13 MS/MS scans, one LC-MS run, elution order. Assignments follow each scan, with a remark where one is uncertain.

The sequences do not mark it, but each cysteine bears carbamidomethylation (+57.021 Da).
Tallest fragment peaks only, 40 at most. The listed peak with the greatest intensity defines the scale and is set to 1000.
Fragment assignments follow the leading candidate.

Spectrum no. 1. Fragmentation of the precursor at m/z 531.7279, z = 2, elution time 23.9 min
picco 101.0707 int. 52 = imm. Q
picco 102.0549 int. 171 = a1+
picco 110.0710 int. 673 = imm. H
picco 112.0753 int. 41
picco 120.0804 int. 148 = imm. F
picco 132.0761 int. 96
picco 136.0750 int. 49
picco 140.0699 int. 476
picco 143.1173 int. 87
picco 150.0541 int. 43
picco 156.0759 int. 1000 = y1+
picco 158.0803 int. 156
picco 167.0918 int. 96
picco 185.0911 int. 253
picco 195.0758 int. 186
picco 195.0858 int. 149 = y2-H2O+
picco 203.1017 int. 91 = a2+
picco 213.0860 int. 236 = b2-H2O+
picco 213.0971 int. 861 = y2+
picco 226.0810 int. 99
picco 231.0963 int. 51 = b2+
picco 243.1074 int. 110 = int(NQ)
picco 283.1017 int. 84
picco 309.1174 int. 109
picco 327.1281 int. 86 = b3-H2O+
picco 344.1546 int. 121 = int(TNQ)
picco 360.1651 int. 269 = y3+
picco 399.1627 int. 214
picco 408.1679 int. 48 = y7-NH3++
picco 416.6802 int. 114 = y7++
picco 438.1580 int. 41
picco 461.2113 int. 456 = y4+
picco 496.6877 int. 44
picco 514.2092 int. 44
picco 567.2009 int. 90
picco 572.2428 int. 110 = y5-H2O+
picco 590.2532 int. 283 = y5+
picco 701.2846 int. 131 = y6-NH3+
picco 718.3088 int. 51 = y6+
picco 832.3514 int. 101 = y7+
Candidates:
1. ETNQETFGH 0.99
PTMs: none
Chemical formula: C44H63N13O18
Matched intensity: 71%
Species: Brugia malayi
Measured neutral mass: 1061.441 Da

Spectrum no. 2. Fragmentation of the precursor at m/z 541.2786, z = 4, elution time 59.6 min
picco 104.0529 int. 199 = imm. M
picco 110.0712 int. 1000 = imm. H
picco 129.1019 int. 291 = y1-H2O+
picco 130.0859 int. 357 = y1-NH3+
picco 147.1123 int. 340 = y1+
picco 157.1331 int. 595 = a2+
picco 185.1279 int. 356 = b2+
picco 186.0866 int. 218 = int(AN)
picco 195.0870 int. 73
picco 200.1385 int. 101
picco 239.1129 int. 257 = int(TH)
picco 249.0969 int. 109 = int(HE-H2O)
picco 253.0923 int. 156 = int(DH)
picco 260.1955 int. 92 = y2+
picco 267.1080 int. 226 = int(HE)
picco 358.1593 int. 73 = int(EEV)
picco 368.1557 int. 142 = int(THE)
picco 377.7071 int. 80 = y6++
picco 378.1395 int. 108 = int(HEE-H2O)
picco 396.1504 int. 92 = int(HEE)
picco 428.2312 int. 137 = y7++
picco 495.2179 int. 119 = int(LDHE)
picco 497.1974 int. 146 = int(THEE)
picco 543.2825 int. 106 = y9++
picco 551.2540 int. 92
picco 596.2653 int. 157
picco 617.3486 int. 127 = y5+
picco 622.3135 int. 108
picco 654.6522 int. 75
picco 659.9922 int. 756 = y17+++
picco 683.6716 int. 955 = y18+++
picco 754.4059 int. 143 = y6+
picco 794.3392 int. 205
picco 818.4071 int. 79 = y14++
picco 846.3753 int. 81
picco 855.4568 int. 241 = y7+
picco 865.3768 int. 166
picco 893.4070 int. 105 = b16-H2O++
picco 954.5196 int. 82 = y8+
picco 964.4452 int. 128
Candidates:
1. IANLDHENAVMVTHEEVLK 0.99
PTMs: none
Chemical formula: C93H152N26O31S
Matched intensity: 87%
Measured neutral mass: 2161.085 Da

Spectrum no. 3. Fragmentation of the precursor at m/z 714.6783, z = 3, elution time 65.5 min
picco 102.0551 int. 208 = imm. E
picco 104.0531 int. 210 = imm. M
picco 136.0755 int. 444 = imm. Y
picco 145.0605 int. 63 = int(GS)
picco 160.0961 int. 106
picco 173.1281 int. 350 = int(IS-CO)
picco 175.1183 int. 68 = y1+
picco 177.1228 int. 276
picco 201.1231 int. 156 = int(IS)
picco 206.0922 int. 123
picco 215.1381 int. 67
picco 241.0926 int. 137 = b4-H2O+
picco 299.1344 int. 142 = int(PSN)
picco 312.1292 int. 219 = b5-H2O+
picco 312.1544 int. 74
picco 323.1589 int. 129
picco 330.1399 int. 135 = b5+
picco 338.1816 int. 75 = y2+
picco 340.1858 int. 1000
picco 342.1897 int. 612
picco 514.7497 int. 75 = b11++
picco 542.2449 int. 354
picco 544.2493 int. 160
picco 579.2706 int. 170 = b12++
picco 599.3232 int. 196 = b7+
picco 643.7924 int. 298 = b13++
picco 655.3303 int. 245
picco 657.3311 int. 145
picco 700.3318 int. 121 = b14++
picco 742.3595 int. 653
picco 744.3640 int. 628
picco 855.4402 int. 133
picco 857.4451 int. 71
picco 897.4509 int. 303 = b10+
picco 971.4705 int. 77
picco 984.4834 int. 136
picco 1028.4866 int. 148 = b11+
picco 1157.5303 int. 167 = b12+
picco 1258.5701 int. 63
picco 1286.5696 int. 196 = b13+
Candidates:
1. GGSGAIRPSNMEEISISDYR isolated at M+3 0.90
PTMs: none
Chemical formula: C88H143N27O33S
Matched intensity: 43%
Species: Brugia malayi
Measured neutral mass: 2141.013 Da (M+3 peak)

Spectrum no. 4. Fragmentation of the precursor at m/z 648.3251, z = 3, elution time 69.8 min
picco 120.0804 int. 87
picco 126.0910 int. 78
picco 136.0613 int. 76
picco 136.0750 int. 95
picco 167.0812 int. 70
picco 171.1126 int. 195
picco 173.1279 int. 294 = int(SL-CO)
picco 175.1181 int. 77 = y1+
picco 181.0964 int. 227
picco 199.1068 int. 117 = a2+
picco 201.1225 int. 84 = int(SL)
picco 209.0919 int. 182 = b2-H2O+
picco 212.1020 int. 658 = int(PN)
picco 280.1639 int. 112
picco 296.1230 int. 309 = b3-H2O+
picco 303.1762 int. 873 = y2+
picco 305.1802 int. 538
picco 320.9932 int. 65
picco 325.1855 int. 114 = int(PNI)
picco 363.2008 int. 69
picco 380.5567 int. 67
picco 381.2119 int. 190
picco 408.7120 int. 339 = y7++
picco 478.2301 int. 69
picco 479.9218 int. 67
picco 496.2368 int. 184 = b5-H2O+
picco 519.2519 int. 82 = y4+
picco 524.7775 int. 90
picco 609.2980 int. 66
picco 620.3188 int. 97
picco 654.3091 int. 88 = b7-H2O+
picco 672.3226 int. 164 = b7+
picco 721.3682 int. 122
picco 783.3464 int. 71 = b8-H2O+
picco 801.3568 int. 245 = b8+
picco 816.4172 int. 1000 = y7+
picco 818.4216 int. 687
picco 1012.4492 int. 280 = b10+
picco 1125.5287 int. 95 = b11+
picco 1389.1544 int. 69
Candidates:
1. EPSLSSAEPNIPTVTDQR isolated at M+2 0.90
PTMs: none
Chemical formula: C81H133N23O32
Matched intensity: 63%
Measured neutral mass: 1941.953 Da (M+2 peak)

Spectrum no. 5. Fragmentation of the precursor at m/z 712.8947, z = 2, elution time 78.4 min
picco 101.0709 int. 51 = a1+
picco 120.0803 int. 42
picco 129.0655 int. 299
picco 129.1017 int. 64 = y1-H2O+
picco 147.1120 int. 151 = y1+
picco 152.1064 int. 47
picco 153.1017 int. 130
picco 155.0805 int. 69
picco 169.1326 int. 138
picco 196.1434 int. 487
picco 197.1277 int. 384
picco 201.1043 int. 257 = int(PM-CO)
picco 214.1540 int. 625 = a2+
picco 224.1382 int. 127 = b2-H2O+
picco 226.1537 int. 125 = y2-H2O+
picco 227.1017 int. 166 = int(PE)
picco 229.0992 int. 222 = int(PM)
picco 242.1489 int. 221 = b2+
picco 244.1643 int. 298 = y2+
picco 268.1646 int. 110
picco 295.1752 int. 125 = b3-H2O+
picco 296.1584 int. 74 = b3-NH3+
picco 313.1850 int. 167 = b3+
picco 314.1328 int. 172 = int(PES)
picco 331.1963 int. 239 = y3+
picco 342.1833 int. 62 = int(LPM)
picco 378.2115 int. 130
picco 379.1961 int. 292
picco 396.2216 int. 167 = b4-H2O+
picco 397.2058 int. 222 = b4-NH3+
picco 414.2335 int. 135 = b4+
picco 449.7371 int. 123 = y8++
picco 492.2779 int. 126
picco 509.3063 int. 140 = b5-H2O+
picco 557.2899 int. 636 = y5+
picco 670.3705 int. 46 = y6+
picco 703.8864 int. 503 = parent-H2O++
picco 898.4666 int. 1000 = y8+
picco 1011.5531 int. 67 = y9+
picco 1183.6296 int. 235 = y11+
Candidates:
1. QIATLPMIPESPK 0.99
PTMs: none
Chemical formula: C64H109N15O19S
Matched intensity: 74%
Measured neutral mass: 1423.775 Da

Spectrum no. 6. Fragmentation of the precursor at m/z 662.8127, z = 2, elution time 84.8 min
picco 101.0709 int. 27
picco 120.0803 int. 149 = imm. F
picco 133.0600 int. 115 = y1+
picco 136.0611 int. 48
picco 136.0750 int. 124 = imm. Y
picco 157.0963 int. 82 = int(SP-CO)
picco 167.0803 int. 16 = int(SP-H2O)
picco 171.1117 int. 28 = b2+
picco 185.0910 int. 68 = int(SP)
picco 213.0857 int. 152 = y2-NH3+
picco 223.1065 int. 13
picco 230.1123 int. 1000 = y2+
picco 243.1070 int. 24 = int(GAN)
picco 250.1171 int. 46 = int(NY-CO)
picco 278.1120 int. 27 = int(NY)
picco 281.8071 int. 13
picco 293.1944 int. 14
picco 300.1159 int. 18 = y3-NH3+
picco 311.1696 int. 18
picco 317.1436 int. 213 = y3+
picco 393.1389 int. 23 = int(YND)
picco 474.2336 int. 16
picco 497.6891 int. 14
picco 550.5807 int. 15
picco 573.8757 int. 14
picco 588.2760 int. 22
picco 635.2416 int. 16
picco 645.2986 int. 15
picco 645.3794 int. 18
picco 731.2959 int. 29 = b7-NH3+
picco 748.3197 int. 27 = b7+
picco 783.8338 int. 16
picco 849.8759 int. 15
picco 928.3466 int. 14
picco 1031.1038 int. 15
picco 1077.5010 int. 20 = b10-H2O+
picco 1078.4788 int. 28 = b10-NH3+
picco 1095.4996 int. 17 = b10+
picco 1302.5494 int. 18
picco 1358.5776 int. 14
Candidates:
1. LGANYNDIFSPN 0.85
PTMs: none
Chemical formula: C59H85N15O20
Matched intensity: 86%
Species: Brugia malayi
Measured neutral mass: 1323.611 Da

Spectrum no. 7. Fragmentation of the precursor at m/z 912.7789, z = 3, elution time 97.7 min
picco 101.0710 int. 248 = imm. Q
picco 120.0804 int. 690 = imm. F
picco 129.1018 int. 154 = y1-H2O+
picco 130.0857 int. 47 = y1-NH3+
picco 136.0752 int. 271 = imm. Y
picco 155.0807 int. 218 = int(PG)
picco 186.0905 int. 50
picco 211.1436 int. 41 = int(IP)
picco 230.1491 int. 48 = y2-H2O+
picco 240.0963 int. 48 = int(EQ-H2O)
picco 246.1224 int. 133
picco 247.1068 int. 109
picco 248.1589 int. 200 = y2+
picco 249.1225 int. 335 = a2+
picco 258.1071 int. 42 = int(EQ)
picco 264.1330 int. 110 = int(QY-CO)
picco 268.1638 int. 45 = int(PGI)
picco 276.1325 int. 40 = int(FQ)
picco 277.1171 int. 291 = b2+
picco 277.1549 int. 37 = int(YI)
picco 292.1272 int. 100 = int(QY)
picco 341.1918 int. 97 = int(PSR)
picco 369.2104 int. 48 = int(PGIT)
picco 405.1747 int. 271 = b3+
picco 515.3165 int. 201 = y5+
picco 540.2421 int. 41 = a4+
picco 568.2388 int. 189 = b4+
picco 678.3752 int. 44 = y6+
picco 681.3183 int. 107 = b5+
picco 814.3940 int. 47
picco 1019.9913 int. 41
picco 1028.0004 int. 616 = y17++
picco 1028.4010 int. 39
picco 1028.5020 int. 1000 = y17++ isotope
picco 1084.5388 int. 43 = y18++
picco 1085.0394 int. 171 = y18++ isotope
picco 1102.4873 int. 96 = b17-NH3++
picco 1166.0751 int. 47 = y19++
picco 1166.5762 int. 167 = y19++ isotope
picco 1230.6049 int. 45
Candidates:
1. FEQYIPSRPLFCDEFQYPGITK isolated at M+1 0.90
PTMs: only the fixed ones
Chemical formula: C128H183N29O36S
Matched intensity: 93%
Measured neutral mass: 2735.315 Da (M+1 peak)

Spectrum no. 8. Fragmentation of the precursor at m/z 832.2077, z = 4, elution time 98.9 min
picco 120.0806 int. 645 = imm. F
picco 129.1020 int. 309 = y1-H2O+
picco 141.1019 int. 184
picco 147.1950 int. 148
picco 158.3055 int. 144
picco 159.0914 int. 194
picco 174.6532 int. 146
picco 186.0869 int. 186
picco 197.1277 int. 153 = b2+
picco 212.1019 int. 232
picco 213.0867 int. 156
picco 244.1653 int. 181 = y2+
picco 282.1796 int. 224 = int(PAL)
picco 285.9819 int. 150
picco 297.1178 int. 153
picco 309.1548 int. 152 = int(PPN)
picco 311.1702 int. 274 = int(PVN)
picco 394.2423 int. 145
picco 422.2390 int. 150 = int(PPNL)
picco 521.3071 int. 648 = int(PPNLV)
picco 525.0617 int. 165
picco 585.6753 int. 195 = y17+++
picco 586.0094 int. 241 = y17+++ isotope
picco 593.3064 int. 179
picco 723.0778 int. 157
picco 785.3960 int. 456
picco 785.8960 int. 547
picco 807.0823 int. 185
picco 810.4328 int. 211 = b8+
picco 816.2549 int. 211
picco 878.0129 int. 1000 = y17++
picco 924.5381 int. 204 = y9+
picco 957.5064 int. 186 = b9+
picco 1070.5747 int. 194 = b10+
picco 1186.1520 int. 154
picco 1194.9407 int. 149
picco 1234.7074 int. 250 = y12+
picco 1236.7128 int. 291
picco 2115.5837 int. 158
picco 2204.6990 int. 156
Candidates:
1. VPALTAEQFIEGQNAPPNLVPVNPDAAVVKPK isolated at M+2 0.90
PTMs: none
Chemical formula: C151H243N39O45
Matched intensity: 53%
Measured neutral mass: 3324.802 Da (M+2 peak)

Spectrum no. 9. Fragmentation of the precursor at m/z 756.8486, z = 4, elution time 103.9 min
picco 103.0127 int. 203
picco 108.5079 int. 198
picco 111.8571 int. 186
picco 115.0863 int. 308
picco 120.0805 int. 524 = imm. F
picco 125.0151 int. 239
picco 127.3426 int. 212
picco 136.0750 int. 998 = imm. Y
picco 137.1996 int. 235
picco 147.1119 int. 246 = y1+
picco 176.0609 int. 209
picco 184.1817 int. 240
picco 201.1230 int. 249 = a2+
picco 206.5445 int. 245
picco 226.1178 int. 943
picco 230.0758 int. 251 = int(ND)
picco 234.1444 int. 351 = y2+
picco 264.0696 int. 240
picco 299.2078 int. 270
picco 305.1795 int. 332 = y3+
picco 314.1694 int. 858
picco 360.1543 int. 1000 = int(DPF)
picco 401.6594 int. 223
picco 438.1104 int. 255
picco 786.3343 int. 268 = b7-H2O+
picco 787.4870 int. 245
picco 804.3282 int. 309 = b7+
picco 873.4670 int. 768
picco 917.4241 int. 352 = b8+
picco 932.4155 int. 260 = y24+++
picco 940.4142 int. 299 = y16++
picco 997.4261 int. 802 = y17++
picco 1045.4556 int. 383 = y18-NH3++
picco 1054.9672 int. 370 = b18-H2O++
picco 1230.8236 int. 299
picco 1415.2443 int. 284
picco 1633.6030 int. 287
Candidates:
1. IDDPFDTIINDEQMNVHEDYNTVASK isolated at M+1 0.90
PTMs: none
Chemical formula: C129H195N33O49S
Matched intensity: 50%
Measured neutral mass: 3023.365 Da (M+1 peak)

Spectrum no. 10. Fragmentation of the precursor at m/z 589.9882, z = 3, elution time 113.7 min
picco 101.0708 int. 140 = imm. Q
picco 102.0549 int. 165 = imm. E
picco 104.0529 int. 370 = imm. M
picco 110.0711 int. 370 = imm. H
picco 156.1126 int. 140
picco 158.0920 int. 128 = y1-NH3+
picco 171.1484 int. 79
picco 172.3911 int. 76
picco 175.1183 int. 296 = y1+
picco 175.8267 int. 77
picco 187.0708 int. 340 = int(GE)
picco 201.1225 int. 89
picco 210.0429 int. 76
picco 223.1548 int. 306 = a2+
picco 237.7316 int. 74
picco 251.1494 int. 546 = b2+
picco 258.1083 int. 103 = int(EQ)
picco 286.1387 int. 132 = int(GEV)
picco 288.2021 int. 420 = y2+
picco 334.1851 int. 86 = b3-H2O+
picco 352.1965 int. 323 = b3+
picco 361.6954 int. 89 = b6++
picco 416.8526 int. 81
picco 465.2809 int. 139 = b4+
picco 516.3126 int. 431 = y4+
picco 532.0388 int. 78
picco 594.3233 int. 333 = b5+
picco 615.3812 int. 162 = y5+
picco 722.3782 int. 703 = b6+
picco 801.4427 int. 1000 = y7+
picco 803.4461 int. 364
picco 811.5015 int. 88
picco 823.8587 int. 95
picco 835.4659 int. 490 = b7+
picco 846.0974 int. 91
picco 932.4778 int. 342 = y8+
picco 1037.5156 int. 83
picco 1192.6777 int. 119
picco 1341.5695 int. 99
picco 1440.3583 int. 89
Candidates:
1. HLTLEQLMGEVVELR isolated at M+1 0.99
PTMs: none
Chemical formula: C77H131N21O24S
Matched intensity: 80%
Species: Brugia malayi
Measured neutral mass: 1766.943 Da (M+1 peak)

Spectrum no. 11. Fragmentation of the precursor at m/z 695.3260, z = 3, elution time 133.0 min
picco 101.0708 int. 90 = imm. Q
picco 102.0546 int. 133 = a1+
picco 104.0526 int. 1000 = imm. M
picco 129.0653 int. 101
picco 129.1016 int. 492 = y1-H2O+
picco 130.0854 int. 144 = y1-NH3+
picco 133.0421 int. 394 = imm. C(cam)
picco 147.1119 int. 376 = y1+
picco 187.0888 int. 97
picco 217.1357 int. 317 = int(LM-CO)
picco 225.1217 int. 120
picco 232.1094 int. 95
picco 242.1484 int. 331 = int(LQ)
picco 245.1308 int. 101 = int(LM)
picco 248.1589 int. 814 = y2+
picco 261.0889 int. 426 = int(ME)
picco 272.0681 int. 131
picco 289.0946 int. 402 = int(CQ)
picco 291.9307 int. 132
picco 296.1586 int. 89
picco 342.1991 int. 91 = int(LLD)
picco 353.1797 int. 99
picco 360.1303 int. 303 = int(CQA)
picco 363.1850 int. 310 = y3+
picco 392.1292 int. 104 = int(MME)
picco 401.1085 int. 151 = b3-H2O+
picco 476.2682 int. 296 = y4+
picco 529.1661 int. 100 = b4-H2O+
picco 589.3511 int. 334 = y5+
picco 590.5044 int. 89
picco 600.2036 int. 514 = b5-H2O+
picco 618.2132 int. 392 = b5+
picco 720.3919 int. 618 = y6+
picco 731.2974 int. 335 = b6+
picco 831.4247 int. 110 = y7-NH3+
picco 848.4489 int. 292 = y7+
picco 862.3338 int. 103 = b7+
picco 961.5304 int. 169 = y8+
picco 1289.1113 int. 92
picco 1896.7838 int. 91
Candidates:
1. EECQALMMELQMLLDTK isolated at M+1 0.99
PTMs: only the fixed ones
Chemical formula: C86H147N21O30S4
Matched intensity: 89%
Measured neutral mass: 2082.956 Da (M+1 peak)

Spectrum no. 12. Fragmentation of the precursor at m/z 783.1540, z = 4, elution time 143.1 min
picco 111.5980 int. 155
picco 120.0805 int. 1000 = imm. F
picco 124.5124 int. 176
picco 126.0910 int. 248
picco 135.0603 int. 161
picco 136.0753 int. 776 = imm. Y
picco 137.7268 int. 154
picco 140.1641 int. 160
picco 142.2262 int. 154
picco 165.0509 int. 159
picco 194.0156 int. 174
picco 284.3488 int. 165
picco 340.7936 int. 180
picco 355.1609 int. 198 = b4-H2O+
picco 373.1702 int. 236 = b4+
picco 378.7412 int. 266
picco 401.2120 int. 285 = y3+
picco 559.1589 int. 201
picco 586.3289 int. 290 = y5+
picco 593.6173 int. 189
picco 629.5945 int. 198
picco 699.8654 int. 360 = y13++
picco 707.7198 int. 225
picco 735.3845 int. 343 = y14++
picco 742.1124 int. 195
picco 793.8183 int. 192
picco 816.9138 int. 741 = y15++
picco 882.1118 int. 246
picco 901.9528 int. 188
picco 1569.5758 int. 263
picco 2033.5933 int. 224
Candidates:
1. DGLSLGPGPFIEALEYAADVNSQVVGKPER isolated at M+1 0.60
Measured neutral mass: 3128.587 Da (M+1 peak)

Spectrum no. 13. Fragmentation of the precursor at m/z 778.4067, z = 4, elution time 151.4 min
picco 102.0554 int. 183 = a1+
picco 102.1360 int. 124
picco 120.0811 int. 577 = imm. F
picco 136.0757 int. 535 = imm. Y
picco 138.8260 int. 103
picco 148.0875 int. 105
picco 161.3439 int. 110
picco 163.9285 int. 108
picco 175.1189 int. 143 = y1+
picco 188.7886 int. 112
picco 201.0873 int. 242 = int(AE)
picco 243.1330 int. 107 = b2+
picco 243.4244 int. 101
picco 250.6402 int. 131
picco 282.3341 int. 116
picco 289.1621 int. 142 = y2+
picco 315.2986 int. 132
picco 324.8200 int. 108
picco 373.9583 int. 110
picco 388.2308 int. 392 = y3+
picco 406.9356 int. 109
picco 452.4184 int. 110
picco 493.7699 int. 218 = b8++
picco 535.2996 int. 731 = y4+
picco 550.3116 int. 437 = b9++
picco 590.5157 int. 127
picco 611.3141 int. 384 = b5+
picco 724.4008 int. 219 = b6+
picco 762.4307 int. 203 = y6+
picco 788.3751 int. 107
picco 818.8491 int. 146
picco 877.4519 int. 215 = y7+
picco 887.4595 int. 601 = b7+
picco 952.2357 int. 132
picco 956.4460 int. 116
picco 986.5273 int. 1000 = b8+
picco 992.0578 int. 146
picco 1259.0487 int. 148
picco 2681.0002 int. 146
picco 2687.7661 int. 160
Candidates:
1. EIRPDIYVIAELFTQSENLDNIFVNR isolated at M+2 0.90
PTMs: none
Chemical formula: C140H218N36O44
Matched intensity: 69%
Measured neutral mass: 3109.598 Da (M+2 peak)

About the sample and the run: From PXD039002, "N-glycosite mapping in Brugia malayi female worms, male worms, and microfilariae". Organism of origin: Brugia malayi. Experimental condition: material: whole worms; time: adult female; treatment: PNGase F deglycosylation in 18O water; extract: total tryptic peptides (no enrichment). The digest was prepared with trypsin. Recorded with HCD fragmentation (instrument: Q Exactive).